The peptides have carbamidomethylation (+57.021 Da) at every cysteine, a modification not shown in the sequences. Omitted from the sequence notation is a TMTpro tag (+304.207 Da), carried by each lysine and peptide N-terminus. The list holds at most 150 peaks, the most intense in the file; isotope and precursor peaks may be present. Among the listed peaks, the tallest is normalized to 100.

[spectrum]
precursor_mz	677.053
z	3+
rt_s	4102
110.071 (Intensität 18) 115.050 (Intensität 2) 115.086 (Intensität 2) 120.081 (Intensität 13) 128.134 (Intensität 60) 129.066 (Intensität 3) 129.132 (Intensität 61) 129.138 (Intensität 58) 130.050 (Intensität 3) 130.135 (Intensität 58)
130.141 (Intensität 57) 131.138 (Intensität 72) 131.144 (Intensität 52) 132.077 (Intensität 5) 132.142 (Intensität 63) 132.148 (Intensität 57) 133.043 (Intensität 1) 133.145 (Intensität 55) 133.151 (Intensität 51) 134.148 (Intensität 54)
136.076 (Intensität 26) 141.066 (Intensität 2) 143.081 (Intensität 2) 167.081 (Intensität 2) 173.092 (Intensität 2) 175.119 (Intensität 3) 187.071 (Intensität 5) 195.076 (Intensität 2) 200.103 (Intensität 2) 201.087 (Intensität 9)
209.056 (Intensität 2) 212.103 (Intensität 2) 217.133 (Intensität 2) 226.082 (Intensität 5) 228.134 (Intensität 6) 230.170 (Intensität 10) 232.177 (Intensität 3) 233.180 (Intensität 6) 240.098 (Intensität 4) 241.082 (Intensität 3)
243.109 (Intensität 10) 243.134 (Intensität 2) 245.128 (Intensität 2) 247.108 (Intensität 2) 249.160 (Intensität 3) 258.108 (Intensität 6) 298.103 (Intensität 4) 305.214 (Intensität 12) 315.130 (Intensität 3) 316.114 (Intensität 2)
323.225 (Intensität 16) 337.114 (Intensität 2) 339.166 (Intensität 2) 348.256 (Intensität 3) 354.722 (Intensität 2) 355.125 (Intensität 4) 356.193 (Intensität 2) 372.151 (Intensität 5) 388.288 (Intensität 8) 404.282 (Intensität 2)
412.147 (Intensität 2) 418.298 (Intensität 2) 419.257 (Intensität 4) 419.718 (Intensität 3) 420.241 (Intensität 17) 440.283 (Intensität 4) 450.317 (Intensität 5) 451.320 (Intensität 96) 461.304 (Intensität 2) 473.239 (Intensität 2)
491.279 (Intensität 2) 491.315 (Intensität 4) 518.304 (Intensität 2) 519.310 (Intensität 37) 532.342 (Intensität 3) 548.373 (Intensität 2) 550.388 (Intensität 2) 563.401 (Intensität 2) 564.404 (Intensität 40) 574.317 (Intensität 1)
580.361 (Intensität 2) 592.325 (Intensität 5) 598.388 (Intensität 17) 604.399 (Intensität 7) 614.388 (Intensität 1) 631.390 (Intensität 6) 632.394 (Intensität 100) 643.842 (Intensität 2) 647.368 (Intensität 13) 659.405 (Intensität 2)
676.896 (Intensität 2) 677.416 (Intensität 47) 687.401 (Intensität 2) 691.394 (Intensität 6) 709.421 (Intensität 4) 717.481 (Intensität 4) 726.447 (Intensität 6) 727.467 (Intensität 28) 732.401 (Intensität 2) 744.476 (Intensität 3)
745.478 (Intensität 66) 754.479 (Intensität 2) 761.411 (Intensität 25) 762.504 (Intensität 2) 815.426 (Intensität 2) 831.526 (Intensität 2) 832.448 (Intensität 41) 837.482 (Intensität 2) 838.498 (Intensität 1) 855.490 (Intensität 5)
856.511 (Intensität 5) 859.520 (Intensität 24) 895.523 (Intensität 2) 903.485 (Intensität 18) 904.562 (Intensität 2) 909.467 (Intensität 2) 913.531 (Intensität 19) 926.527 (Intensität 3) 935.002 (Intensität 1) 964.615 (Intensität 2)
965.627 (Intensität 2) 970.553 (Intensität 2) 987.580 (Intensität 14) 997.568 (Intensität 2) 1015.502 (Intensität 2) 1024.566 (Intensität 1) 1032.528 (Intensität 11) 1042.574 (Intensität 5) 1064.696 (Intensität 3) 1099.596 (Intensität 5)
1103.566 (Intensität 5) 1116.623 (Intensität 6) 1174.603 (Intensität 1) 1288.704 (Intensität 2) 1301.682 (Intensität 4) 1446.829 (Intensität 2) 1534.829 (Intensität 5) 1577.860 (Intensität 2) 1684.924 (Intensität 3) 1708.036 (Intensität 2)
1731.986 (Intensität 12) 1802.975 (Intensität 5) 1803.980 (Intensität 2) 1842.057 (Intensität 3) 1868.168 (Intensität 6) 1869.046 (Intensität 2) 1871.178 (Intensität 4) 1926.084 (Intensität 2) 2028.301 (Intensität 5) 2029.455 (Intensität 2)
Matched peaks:
| m/z | ion |
|---|---|
| 128.134 | reporter ion |
| 129.132 | reporter ion |
| 129.138 | reporter ion |
| 130.135 | reporter ion |
| 130.141 | reporter ion |
| 131.138 | reporter ion |
| 131.144 | reporter ion |
| 132.142 | reporter ion |
| 132.148 | reporter ion |
| 133.145 | reporter ion |
| 133.151 | reporter ion |
| 134.148 | reporter ion |
| 136.076 | Y immonium |
| 187.071 | int(EG) |
| 228.134 | int(IN) |
| 240.098 | int(QE-H2O) |
| 243.109 | int(NQ) |
| 258.108 | int(QE) |
| 298.103 | int(EGE-H2O) |
| 305.214 | intact tag |
| 315.130 | int(QEG) |
| 316.114 | int(EGE) |
| 356.193 | int(INQ) |
| 372.151 | int(NQE) |
| 420.241 | b1 |
| 451.320 | y1 |
| 491.315 | a2 |
| 519.310 | b2 |
| 564.404 | y2 |
| 604.399 | a3 |
| 614.388 | b3-H2O |
| 632.394 | b3 |
| 717.481 | a4 |
| 727.467 | y3 |
| 745.478 | b4 |
| 831.526 | a5 |
| 838.498 | y4-H2O |
| 856.511 | y4 |
| 859.520 | b5 |
| 895.523 | y5-H2O |
| 913.531 | y5 |
| 970.553 | b6-NH3 |
| 987.580 | b6 |
| 1024.566 | y6-H2O |
| 1042.574 | y6 |
| 1099.596 | b7-NH3 |
| 1116.623 | b7 |
Rank 1: DVIINQEGEYIK
Posterior probability: 0.99
Mods: only the fixed ones
Monoisotopic mass: 2028.1389 Da
Explained intensity: 72%
Cleavages seen: 11 of 11
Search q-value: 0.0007
Source protein: Echinoderm microtubule-associated protein-like 4 (Eml4, A0A8I6A8G5)
Residues: 217-228
Neutral mass: 2028.137 Da
Probably mixed in: NLDNAAEAAEQFK (3+, m/z 677.03): b2 532.342, y2 598.388, b3 647.368, y3 726.447, b4 761.411, b5 832.448, y4 855.490, b6 903.485, y5 926.527, y6 997.568, b7 1032.528, b8 1103.566, b9 1174.603

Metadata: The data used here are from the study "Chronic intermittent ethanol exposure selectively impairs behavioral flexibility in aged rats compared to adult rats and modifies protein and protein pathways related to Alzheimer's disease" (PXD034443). The biological source of the sample is Rattus norvegicus. Experimental condition: material: hippocampus; time: aged (70 weeks old at start); tmt mix: ethanol gavage and water gavage rats; fraction: 19. Cleavage enzyme: trypsin. Instrument for these spectra: Q Exactive HF.